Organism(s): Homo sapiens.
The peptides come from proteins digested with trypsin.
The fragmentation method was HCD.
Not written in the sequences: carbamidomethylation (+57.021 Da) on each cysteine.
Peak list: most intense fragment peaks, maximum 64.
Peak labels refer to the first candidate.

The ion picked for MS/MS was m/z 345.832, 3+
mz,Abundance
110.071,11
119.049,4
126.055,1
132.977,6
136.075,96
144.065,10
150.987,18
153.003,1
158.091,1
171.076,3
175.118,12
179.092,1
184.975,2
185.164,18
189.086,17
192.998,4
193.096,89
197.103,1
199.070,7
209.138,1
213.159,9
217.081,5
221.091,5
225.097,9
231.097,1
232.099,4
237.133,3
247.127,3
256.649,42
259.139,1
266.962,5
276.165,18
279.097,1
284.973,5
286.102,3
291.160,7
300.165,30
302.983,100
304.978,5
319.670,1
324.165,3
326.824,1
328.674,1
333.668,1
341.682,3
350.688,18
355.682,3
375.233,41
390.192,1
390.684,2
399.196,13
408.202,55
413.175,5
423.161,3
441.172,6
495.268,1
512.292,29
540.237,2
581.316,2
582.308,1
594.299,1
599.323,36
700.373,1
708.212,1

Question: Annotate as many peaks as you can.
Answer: imm(H) 110.071 | imm(Y) 136.075 | y1-NH3 158.091 | internal TS-H2O 171.076 | y1 175.118 | internal TS 189.086 | a2 193.096 | internal SH-CO 197.103 | internal DT-H2O 199.070 | internal HV-CO 209.138 | internal DT 217.081 | b2 221.091 | internal SH 225.097 | internal HV 237.133 | y4^2 256.649 | y2-NH3 259.139 | y2 276.165 | internal YD 279.097 | y5-H2O^2 291.160 | y5^2 300.165 | internal SHV 324.165 | y8^3 326.824 | y6-H2O^2 341.682 | y6^2 350.688 | y3 375.233 | y7-H2O^2 399.196 | y7^2 408.202 | internal DTSH 441.172 | y4-NH3 495.268 | y4 512.292 | y5-H2O 581.316 | y5 599.323 | y6 700.373

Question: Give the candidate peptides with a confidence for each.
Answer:
* GYDTSHVTR - 0.99